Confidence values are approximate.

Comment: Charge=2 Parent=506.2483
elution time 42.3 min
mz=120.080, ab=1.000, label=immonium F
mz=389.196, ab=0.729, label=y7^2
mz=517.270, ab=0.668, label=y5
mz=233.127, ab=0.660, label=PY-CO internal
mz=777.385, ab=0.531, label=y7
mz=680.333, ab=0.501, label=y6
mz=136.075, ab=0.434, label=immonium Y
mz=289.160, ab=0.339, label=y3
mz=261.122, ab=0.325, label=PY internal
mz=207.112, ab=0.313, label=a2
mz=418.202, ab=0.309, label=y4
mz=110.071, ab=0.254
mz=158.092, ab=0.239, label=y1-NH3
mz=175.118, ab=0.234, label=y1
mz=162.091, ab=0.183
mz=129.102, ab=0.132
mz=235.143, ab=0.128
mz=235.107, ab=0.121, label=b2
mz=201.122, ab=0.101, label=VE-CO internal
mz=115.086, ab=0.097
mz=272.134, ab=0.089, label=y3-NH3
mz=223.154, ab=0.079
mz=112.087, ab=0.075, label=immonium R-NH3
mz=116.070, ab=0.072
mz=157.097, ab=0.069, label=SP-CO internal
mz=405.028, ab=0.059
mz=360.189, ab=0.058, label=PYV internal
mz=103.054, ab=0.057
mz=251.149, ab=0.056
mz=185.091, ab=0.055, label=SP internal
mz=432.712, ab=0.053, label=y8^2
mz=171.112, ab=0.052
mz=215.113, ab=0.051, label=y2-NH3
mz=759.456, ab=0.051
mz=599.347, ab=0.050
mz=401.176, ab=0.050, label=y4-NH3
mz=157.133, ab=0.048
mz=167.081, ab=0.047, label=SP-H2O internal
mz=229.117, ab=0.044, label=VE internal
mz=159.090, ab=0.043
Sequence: FSPYVEGGR
Estimated probability: 99%
Next best: none
Molecular formula: C46H66N12O14; Calculated monoisotopic mass: 1010.4821 Da; Intensity explained: 84%; Observed mass: 1010.482 Da

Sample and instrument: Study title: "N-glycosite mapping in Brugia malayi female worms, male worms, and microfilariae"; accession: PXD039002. The biological material was derived from Brugia malayi. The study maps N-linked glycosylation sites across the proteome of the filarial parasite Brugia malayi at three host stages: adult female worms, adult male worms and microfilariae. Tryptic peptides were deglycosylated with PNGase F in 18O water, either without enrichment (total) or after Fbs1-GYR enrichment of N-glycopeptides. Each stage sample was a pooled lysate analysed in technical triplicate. Worm lysis in SDS/DTT, FASP trypsin digestion, optional Fbs1-GYR N-glycopeptide enrichment, PNGase F deglycosylation in 18O water; nanoLC C18 (Aurora 25 cm) 180 min gradient, Q Exactive, top-10 stepped-energy HCD, technical triplicates. Conditions of this sample: material: microfilariae; time: microfilariae; treatment: PNGase F deglycosylation in 18O water; extract: total tryptic peptides (no enrichment). The protease here was trypsin. Acquisition details: instrument Q Exactive, fragmentation HCD.